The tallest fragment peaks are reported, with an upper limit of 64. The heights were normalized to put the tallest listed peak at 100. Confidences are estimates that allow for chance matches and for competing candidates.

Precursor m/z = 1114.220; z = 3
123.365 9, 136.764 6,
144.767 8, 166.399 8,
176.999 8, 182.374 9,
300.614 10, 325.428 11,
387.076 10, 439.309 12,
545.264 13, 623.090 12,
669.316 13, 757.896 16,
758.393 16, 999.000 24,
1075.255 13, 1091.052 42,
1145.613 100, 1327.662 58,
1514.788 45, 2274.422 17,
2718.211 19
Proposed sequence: SQEEVLPSSTTPSPGGALSPSGQPSSSATEVVLR selected as M+1 0.55
Measured neutral mass: 3339.638 Da (M+1 peak)
Matched peaks:
123.365 9 unassigned, 136.764 6 unassigned,
144.767 8 unassigned, 166.399 8 unassigned,
176.999 8 unassigned, 182.374 9 unassigned,
300.614 10 unassigned, 325.428 11 unassigned,
387.076 10 unassigned, 439.309 12 unassigned,
545.264 13 unassigned, 623.090 12 unassigned,
669.316 13 b6-NH3+, 757.896 16 y15++,
758.393 16 y15++ M+1, 999.000 24 y21++,
1075.255 13 unassigned, 1091.052 42 y23++,
1145.613 100 y11+, 1327.662 58 y28++,
1514.788 45 y15+, 2274.422 17 unassigned,
2718.211 19 unassigned

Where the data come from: The analysed material came from Homo sapiens. The digesting enzyme was trypsin. Note that fragmentation was by HCD.